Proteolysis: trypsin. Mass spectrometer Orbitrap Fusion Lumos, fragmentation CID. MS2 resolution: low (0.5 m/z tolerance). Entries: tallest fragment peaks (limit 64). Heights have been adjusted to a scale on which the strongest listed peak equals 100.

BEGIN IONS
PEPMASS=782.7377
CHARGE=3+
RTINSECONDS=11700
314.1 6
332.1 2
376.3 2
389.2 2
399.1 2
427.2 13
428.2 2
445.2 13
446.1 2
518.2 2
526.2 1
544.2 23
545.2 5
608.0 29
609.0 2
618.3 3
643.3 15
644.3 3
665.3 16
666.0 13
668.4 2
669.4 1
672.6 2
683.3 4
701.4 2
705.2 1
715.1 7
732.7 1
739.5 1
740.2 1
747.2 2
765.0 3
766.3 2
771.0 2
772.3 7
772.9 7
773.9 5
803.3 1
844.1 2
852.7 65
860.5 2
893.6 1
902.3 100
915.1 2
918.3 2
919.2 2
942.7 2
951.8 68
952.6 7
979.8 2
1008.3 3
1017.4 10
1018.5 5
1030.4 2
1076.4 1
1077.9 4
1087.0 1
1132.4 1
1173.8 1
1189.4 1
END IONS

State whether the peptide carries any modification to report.
Affirmative: acetylation on the N-terminus, carbamidomethylation on C7 and a TMT 6/10/11-plex tag on K14.

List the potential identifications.
1. [Acetyl]-SDSLVVC[Carbamidomethyl]DVDPELK[TMT6plex]ETLR 0.99

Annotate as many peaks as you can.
{"314.1": "b3-18", "332.1": "b3", "427.2": "b4-18", "428.2": "b4-18 M+1", "445.2": "b4", "446.1": "b4 M+1", "544.2": "b5", "545.2": "b5 M+1", "608.0": "y8^2+", "643.3": "b6", "644.3": "b6 M+1", "665.3": "y9^2+", "701.4": "y16^3+", "715.1": "y10^2+", "772.3": "y11^2+", "852.7": "y12^2+", "902.3": "y13^2+", "915.1": "b14^2+", "951.8": "y14^2+", "979.8": "b15^2+", "1008.3": "y15^2+", "1017.4": "b9", "1018.5": "b9 M+1"}

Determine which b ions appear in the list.
b3, b4, b5, b6, b9, b14 and b15.

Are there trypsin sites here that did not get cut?
Total missed: 1 (after K14).

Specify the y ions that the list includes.
y8, y9, y10, y11, y12, y13, y14, y15 and y16.